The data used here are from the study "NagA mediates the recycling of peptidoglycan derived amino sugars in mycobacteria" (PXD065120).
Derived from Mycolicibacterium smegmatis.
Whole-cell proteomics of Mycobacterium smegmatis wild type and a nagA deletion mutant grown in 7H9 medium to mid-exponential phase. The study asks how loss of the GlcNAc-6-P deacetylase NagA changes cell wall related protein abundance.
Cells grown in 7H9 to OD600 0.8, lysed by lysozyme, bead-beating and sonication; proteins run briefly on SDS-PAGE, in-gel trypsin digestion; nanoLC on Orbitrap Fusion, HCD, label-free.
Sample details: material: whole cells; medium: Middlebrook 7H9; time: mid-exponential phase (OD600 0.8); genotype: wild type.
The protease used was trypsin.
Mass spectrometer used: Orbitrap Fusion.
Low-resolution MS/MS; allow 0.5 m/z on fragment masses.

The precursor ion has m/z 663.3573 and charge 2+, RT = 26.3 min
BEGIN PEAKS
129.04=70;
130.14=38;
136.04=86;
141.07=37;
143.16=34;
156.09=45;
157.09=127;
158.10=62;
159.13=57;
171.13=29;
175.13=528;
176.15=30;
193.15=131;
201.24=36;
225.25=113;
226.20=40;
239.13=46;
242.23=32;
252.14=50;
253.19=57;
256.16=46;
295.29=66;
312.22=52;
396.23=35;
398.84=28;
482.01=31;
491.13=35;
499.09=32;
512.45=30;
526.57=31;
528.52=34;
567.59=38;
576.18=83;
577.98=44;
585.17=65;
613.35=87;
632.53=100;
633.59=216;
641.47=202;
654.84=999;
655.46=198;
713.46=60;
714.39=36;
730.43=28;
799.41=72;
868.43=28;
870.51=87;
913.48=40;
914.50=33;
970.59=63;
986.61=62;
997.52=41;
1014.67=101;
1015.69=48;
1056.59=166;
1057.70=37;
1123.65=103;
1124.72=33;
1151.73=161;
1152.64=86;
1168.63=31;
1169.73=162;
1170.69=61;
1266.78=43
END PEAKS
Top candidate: RLWAGETVTHR - confident, 99%
Elemental formula: C58H92N20O16
Theoretical neutral mass: 1324.7000 Da
Share of listed intensity explained: 61%
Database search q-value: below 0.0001
Precursor neutral mass: 1324.700 Da
Interpreted peaks:
a(1) 129.04
y(1)-H2O 157.09
y(1) 175.13
a(2) 242.23
b(2)-H2O 252.14
b(2)-NH3 253.19
y(2)-NH3 295.29
y(2) 312.22
y(3)-NH3 396.23
y(4) 512.45
y(5) 613.35
parent-H2O++ 654.84
b(6) 713.46
b(6) isotope 714.39
y(7) 799.41
y(8) 870.51
b(8) 913.48
a(9) 986.61
b(9)-NH3 997.52
b(9) 1014.67
b(9) isotope 1015.69
y(9) 1056.59
y(9) isotope 1057.70
a(10) 1123.65
b(10) 1151.73
b(10) isotope 1152.64
y(10) 1169.73
y(10) isotope 1170.69